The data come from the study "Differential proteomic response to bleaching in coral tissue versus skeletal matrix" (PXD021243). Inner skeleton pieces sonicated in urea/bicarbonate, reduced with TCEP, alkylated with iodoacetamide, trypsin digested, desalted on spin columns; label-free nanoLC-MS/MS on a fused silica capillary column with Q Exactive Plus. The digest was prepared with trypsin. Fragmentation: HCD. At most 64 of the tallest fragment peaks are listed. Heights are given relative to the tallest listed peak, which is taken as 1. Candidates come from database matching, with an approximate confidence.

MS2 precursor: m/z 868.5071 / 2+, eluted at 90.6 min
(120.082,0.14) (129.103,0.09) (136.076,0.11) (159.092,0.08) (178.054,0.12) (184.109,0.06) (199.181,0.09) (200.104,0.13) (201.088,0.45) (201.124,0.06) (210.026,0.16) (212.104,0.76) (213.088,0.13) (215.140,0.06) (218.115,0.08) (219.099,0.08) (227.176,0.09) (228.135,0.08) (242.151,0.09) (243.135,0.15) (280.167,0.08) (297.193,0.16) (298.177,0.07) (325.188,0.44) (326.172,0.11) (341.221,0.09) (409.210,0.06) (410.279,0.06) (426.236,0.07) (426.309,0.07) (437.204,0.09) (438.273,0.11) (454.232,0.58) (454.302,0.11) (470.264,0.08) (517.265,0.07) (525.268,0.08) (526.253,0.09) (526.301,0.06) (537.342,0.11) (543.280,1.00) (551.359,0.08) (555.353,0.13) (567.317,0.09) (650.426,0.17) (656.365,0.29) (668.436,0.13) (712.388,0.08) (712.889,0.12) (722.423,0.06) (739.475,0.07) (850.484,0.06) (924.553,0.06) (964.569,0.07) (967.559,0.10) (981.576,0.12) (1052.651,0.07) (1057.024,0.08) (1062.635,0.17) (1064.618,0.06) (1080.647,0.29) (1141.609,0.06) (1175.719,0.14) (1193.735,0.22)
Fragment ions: y2 = 218.115, y5 = 543.280, y6 = 656.365, b2 = 227.176, b5 = 454.302, b6 = 555.353, b7 = 668.436, b8 = 739.475, b10 = 924.553, b11 = 981.576, b12 = 1080.647, b13 = 1193.735, y2-H2O = 200.104, y2-NH3 = 201.088, y5-NH3 = 526.253, b6-H2O = 537.342, b7-H2O = 650.426, b12-H2O = 1062.635, b13-H2O = 1175.719, a2 = 199.181, a5 = 426.309, a12 = 1052.651, internal VT = 201.124, internal PN(+0.98) = 213.088, internal TI = 215.140, internal AGV = 228.135, internal IQ = 242.151, internal LPN(+0.98) = 326.172, internal LAGV = 341.221, internal PN(+0.98)IQ = 454.232
Peptide candidates:
* LLAGVTIAQGGVLPN(+0.98)IQA [fair, 80%]
* LLAGVTIAQGGVLPNIQ(+0.98)A [speculative, 10%]
Too few site-determining ions to place the modification firmly.